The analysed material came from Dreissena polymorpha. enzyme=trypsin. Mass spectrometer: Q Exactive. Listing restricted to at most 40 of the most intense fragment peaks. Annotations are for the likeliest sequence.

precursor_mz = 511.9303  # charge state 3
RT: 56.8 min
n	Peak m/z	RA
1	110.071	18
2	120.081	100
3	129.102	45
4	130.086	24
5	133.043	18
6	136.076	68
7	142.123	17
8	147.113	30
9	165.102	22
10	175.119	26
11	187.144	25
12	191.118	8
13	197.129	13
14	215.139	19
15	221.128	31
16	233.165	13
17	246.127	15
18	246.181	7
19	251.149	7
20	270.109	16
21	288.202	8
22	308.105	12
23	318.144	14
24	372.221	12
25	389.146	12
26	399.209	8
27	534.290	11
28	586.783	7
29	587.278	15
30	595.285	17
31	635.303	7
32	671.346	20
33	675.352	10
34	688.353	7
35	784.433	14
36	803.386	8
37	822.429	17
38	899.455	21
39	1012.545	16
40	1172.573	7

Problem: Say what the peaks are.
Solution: 110.071 (imm H), 120.081 (imm F), 129.102 (y1-H2O), 130.086 (y1-NH3), 133.043 (imm C(cam)), 147.113 (y1), 187.144 (a2), 197.129 (b2-H2O), 215.139 (b2), 246.181 (y2), 251.149 (int IH), 308.105 (int FC(cam)), 389.146 (int C(cam)LD), 534.290 (y5), 586.783 (y10 2+), 671.346 (y6), 784.433 (y7), 899.455 (y8), 1012.545 (y9), 1172.573 (y10)

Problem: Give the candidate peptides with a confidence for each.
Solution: {"ITFC(cam)LDIHNSSVK": "firm, 99%"}

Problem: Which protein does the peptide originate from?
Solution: 26S proteasome regulatory subunit RPN3 (DPMN_078434, A0A9D4BQ80), residues 473 to 485.

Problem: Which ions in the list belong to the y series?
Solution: y1, y2, y5, y6, y7, y8, y9 and y10.